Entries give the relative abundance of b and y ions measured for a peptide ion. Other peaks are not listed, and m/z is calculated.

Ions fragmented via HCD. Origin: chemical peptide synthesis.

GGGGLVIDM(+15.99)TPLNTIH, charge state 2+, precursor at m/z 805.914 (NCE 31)
156.077 58 y1
172.072 1 b3
229.093 33 b4
269.161 12 y2
342.177 100 b5
370.208 14 y3
441.246 70 b6
484.251 22 y4
554.330 13 b7
585.795 3 y10++
597.336 4 y5
635.329 7 y11++
669.357 3 b8
694.388 69 y6
795.436 26 y7
816.392 2 b9
917.440 4 b10
942.471 24 y8
1057.498 68 y9
1170.582 78 y10
1269.651 25 y11

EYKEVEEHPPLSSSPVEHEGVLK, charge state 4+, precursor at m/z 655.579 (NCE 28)
147.113 17 y1
228.134 2 y6+++
260.197 5 y2
293.113 3 b2
341.698 10 y6++
359.265 1 y3
406.219 6 y7++
416.287 4 y4
421.208 2 b3
493.600 6 y14+++
504.280 23 y9++
509.244 3 b13+++
522.735 11 b8++
525.951 100 y15+++
545.329 8 y5
547.796 3 y10++
550.251 4 b4
571.262 4 b9++
571.637 4 y16+++
614.651 13 y17+++
634.828 4 y12++
649.319 9 b5
657.665 6 y18+++
682.388 19 y6
690.688 11 y19+++
691.370 8 y13++
692.329 2 b18+++
719.846 2 b12++
733.702 13 y20+++
735.343 4 b19+++
739.896 20 y14++
754.350 8 b20+++
763.362 2 b13++
776.401 15 y21+++
778.362 6 b6
787.373 10 b21+++
788.422 41 y15++
806.878 12 b14++
811.431 19 y7
825.068 4 b22+++
904.939 3 b16++
910.499 5 y8
969.460 2 b17++
1007.552 6 y9
1044.463 11 b8

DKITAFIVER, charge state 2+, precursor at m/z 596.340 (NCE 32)
175.119 14 y1
244.129 55 b2
304.162 3 y2
332.195 1 y5++
357.213 38 b3
395.229 1 b7++
403.230 7 y3
418.237 1 y7++
458.261 6 b4
516.314 10 y4
529.298 4 b5
538.827 7 y9++
663.382 24 y5
676.366 2 b6
734.420 28 y6
789.451 1 b7
835.467 100 y7
888.519 1 b8
948.551 46 y8

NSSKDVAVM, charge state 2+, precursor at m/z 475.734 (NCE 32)
150.058 100 y1
202.082 8 b2
249.127 19 y2
289.114 1 b3
316.156 1 b6++
351.674 2 b7++
417.209 1 b4
532.236 11 b5
631.305 14 b6
702.342 46 b7
749.386 2 y7
801.410 11 b8

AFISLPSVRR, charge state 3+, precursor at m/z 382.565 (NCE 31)
175.119 22 y1
215.648 1 y3++
219.113 20 b2
259.164 1 y4++
307.690 72 y5++
331.220 1 y2
364.232 17 y6++
407.748 84 y7++
430.288 1 y3
464.290 100 y8++
517.320 6 y4
537.825 12 y9++
614.373 38 y5
727.457 2 y6
814.489 7 y7

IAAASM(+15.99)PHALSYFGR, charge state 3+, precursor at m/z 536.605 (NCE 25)
175.119 1 y1
185.128 21 b2
232.140 1 y2
256.166 4 b3
327.203 1 b4
379.209 1 y3
398.195 1 b8++
433.713 1 b9++
475.746 1 y8++
524.272 5 y9++
542.272 1 y4
597.790 2 y10++
629.304 2 y5
641.306 12 y11++
676.824 18 y12++
712.343 100 y13++
742.388 2 y6
747.862 57 y14++
795.382 1 b8
813.425 2 y7
866.419 1 b9
950.484 1 y8
1047.537 6 y9
1194.572 1 y10
1281.604 1 y11

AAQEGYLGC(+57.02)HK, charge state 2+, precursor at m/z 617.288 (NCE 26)
136.074 3 immonium Y
143.081 19 b2
147.113 7 y1
271.140 28 b3
284.172 13 y2
400.183 16 b4
444.202 7 y3
457.204 6 b5
482.221 2 y8++
501.224 45 y4
546.251 56 y9++
581.769 31 y10++
614.308 38 y5
620.267 10 b6
733.352 3 b7
777.371 27 y6
834.393 100 y7
963.435 83 y8
1087.463 6 b10
1091.494 15 y9

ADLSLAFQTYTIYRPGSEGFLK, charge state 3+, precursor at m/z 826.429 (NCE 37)
147.113 96 y1
187.071 83 b2
260.197 75 y2
300.155 60 b3
387.187 64 b4
464.287 35 y4
500.271 25 b5
571.309 12 b6
684.370 24 y12++
765.901 21 y13++
816.425 62 y14++
834.436 90 y8
880.454 35 y15++
953.989 25 y16++
989.507 13 y17++
990.537 47 y9
1007.499 19 b18++
1153.600 87 y10
1266.684 46 y11
1367.732 100 y12
1530.795 63 y13
1631.843 74 y14

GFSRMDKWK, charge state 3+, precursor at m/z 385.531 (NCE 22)
147.113 2 y1
205.097 5 b2
224.619 1 b4++
231.147 1 y3++
288.661 1 y4++
292.129 1 b3
333.192 2 y2
354.181 1 y5++
411.700 1 b7++
432.231 2 y6++
448.230 1 b4
461.287 2 y3
475.747 100 y7++
504.740 1 b8++
549.282 5 y8++
576.314 1 y4
579.271 1 b5
694.298 1 b6
707.354 1 y5
822.393 2 b7

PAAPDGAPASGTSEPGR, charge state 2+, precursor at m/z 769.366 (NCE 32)
169.097 42 b2
175.119 2 y1
240.134 41 b3
329.193 20 y3
337.187 2 b4
452.214 6 b5
458.236 1 y4
479.733 11 y10++
509.235 7 b6
515.252 1 y11++
545.268 3 y5
580.273 14 b7
646.315 2 y6
649.802 33 y14++
685.321 14 y15++
703.337 7 y7
748.362 1 b9
790.369 9 y8
835.394 1 b10
861.406 5 y9
958.459 100 y10
1029.496 6 y11
1086.517 20 y12
1201.544 7 y13
1209.538 1 b14
1298.597 42 y14
1369.634 5 y15
1440.671 2 y16

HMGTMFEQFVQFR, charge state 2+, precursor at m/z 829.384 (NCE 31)
175.119 8 y1
269.107 74 b2
322.187 5 y2
326.128 6 b3
427.176 8 b4
450.246 9 y3
549.314 8 y4
558.216 6 b5
696.383 8 y5
705.285 5 b6
760.855 3 y12++
824.441 18 y6
834.327 4 b7
953.484 20 y7
962.386 4 b8
1100.552 31 y8
1109.454 4 b9
1208.523 3 b10
1231.593 21 y9
1332.641 14 y10
1336.581 2 b11
1389.662 100 y11
1520.703 34 y12

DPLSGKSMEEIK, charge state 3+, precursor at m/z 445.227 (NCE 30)
147.113 61 y1
213.087 29 b2
260.197 38 y2
326.171 11 b3
389.239 5 y3
432.728 12 y7++
461.239 26 y8++
504.755 100 y9++
518.282 14 y4
561.297 55 y10++
609.824 9 y11++
649.323 13 y5
736.355 44 y6
921.471 5 y8
1008.503 8 y9

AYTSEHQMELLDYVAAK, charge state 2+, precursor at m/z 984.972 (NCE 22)
289.187 67 y3
551.319 100 y5
552.230 28 b5
666.346 41 y6
689.289 37 b6
709.361 99 y12++
791.348 65 b13++
867.922 90 y15++
876.401 32 b15++
911.919 41 b16++
1021.556 24 y9
1152.597 71 y10
1280.656 83 y11
1417.714 41 y12

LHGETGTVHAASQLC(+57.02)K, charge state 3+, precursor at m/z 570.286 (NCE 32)
147.113 40 y1
251.150 100 b2
307.143 46 y2
420.228 16 y3
457.729 52 y8++
581.286 16 b12++
635.318 15 y5
636.822 22 y12++
645.315 21 b13++
696.331 14 b7
701.343 21 y13++
706.355 33 y6
729.854 94 y14++
777.392 80 y7
795.400 31 b8
914.451 27 y8